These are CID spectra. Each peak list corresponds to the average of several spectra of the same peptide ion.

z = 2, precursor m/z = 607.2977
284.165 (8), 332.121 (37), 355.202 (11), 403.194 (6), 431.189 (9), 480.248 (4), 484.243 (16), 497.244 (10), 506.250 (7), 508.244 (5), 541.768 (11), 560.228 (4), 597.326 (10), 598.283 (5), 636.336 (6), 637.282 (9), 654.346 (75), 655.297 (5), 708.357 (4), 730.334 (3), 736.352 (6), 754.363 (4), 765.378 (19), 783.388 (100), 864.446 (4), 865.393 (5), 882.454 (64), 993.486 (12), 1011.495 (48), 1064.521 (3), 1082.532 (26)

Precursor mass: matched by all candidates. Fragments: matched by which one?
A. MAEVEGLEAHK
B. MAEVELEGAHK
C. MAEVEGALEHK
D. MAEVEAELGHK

The answer is A.

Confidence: confident
Identified fragments: 284.165 is y2; 332.121 is b3; 355.202 is y3; 403.194 is a4; 431.189 is b4; 484.243 is y4; 497.244 is y9-H2O 2+; 506.250 is y9 2+; 541.768 is y10 2+; 560.228 is b5; 597.326 is y5; 598.283 is precursor-H2O 2+; 636.336 is y6-H2O; 654.346 is y6; 730.334 is b7; 765.378 is y7-H2O; 783.388 is y7; 864.446 is y8-H2O; 882.454 is y8; 993.486 is y9-H2O; 1011.495 is y9; 1064.521 is y10-H2O; 1082.532 is y10